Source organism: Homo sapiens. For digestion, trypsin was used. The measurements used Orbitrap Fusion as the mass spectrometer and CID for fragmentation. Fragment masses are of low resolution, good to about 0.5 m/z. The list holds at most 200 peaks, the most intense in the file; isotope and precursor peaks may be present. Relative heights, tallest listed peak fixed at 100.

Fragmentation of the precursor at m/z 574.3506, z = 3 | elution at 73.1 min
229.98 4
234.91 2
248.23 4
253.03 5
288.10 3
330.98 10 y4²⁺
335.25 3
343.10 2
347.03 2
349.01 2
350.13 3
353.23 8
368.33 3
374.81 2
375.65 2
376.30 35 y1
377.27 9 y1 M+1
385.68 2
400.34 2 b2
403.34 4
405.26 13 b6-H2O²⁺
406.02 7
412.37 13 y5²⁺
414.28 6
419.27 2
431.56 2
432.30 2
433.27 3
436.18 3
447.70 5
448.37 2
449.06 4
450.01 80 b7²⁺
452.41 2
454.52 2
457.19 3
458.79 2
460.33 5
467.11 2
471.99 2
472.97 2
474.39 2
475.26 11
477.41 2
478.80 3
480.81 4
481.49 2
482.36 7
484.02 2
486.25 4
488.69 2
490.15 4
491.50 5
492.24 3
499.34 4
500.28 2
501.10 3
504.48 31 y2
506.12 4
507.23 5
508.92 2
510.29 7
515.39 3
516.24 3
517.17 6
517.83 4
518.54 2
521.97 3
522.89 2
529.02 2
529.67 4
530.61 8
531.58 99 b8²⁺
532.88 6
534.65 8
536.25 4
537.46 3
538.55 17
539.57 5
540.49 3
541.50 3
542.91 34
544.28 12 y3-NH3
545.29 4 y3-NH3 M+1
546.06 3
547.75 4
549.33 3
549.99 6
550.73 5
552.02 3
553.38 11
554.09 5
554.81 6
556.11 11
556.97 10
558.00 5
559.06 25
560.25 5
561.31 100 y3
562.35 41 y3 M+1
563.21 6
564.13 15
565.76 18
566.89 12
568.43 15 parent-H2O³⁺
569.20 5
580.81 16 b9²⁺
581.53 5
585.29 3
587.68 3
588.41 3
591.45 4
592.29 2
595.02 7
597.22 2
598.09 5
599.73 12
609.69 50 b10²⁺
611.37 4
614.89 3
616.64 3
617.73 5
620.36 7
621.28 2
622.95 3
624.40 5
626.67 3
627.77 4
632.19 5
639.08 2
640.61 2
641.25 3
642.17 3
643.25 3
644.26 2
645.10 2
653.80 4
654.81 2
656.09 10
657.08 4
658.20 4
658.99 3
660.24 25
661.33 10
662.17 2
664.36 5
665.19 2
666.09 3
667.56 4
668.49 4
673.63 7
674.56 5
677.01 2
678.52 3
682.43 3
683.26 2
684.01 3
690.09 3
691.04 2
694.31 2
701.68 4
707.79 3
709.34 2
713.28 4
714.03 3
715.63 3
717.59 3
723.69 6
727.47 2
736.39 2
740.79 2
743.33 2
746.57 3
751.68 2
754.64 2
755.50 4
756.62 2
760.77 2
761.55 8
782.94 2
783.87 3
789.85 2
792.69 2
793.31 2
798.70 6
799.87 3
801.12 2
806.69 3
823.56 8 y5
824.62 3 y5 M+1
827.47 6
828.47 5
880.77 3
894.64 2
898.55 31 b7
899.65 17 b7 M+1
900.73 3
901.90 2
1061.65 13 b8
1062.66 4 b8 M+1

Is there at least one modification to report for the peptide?
Affirmative: a TMT 6/10/11-plex tag on the N-terminus, acetylation on K6 and a TMT 6/10/11-plex tag on K12.

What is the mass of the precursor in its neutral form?
The expression (m/z − 1.00728) × 3 evaluates to 1720.030 Da.

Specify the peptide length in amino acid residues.
12 residues.

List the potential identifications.
[+229.1629]-GLGLSK[+42.0106]AYVGQK[+229.1629] - 0.99

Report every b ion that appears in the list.
b2, b7, b8, b9 and b10.

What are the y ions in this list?
y1, y2, y3, y4 and y5.